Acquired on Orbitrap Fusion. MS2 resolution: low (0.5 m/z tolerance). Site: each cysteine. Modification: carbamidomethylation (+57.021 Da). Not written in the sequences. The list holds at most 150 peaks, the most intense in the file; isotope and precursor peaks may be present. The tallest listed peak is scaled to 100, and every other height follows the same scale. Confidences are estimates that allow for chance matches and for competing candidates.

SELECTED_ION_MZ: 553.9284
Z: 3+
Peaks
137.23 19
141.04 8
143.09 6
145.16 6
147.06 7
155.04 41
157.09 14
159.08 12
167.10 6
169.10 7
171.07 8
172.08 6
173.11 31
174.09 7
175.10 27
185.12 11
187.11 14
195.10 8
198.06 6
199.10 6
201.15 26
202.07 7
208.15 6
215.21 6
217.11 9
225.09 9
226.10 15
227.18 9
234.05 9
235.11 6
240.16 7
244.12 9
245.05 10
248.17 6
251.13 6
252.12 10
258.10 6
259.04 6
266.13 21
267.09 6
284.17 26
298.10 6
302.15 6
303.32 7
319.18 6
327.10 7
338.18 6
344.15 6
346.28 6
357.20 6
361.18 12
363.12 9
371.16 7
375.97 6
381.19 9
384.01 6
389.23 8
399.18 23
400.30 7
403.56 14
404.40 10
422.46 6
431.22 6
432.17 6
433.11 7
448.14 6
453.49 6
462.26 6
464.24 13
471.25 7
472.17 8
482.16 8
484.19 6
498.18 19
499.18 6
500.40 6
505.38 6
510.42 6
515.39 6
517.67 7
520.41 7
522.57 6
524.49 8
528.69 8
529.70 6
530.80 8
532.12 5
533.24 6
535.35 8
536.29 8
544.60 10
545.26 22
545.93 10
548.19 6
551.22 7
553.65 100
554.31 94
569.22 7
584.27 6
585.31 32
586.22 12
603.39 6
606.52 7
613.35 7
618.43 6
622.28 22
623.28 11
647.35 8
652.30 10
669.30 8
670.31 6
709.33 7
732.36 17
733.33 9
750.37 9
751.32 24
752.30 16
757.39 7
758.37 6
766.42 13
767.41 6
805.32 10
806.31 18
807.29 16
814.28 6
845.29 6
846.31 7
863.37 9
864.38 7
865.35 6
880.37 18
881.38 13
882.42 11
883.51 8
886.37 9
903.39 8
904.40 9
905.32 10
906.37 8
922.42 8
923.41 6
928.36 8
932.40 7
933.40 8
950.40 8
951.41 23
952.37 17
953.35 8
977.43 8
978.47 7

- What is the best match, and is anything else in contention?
  K[+8.0142]DETSTSGNFSVDEK[+8.0142] 99%

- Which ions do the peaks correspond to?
  155.04 is y1; 585.31 is y5; 284.17 is y2; 399.18 is y3; 498.18 is y4; 732.36 is y6; 586.22 is y5 M+1; 652.30 is b6-18; 252.12 is b2; 733.33 is y6 M+1; 381.19 is b3; 903.39 is y8; 928.36 is b9; 482.16 is b4; 569.22 is b5; 551.22 is b5-18; 400.30 is y3 M+1; 846.31 is y7; 757.39 is b7; 499.18 is y4 M+1; 814.28 is b8

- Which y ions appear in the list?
  y1, y2, y3, y4, y5, y6, y7 and y8.

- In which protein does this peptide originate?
  Intron Large complex component GCFC2 (GCFC2, P16383), residues 383 to 397.

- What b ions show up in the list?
  b2, b3, b4, b5, b7, b8 and b9.

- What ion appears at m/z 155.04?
  Identity of m/z 155.04: y1 - the last residue (K), charge 1+.